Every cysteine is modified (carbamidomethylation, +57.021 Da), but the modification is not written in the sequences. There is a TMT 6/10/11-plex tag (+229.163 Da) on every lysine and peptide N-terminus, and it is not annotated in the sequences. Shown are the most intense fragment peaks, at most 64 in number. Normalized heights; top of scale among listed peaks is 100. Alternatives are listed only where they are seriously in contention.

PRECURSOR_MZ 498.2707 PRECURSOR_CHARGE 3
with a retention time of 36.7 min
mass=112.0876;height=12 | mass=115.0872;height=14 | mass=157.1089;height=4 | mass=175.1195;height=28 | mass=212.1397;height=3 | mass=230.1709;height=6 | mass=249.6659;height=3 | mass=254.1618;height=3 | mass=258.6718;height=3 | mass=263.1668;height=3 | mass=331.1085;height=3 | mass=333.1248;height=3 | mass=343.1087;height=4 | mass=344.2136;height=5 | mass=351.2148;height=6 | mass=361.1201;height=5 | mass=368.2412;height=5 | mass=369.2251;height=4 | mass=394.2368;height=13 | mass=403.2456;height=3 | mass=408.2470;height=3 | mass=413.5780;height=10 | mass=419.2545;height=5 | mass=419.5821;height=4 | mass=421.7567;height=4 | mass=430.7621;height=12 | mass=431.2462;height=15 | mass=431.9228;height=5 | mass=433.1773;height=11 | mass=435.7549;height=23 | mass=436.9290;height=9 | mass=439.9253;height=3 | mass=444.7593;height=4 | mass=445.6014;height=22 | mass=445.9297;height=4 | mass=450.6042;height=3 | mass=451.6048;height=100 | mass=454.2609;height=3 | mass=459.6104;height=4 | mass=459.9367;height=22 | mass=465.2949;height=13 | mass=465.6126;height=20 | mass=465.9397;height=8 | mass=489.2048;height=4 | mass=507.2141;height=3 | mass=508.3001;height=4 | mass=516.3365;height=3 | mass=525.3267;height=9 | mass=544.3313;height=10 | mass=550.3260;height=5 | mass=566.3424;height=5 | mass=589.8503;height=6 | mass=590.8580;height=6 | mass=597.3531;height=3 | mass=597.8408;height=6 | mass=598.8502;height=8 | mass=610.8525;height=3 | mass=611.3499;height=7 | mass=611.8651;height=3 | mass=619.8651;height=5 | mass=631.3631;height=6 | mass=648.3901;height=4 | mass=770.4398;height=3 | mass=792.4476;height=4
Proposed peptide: NSISRT[Phospho]PPRR (confidence 0.99)
Elemental formula: C56[13C]4H107N21[15N]O20P
Calculated mass: 1491.7874 Da
Precursor mass error: +1.9 ppm
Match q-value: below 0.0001
Protein: Katanin p80 WD40 repeat-containing subunit B1 (Katnb1, Q8BG40)
Position in protein: 390-399
Labelled peaks:
112.0876 Imm-R-NH3
157.1089 y1-H2O
175.1195 y1
230.1709 cleaved tag
263.1668 y4++
344.2136 b1
351.2148 int(PPR)
394.2368 b5++
431.2462 b2
435.7549 b6-H3PO4++
465.6126 parent-H3PO4+++
508.3001 y4-NH3
516.3365 a3
525.3267 y4
544.3313 b3
610.8525 b9-H3PO4++
631.3631 b4
770.4398 b5-NH3

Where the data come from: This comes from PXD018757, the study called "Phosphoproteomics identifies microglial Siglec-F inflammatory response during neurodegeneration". Species of origin: Mus musculus. Sample conditions: method: TMT labelled, phosphopeptide enrichment, LC-MS/MS. The peptides come from proteins digested with trypsin. Fragmentation was carried out by HCD.